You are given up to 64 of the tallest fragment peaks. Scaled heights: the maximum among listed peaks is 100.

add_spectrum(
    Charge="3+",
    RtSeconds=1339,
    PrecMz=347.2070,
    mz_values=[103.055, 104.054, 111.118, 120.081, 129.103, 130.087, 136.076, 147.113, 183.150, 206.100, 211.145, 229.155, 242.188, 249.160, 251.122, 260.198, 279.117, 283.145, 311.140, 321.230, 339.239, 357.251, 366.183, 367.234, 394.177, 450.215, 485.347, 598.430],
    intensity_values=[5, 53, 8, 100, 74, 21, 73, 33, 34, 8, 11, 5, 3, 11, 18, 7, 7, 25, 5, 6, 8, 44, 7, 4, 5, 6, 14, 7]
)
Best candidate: MFYIKPIK
Posterior probability: 99%
Modifications: none; Formula: C52H82N10O10S; Calculated monoisotopic mass: 1038.5936 Da; Mass error: +5.3 ppm; Share of listed intensity explained: 89%; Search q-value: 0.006; Species: Homo sapiens; Measured neutral mass: 1038.599 Da; Stretches of unproven order: M1-F2
Annotated peaks:
| m/z | ion |
|---|---|
| 104.05 | immonium M |
| 120.08 | immonium F |
| 129.10 | y1-H2O |
| 130.09 | y1-NH3 |
| 136.08 | immonium Y |
| 147.11 | y1 |
| 183.15 | PI-CO internal |
| 211.15 | PI internal |
| 242.19 | y2-H2O |
| 251.12 | a2 |
| 260.20 | y2 |
| 279.12 | b2 |
| 283.15 | FY-CO internal |
| 311.14 | FY internal |
| 339.24 | y3-H2O |
| 357.25 | y3 |
| 485.35 | y4 |
| 598.43 | y5 |

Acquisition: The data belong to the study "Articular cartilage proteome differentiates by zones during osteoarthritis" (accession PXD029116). The sample derives from Homo sapiens. Conditions of this sample: material: articular cartilage; extract: deep zone. Digestion of the proteins employed trypsin. Acquisition instrument: Q Exactive.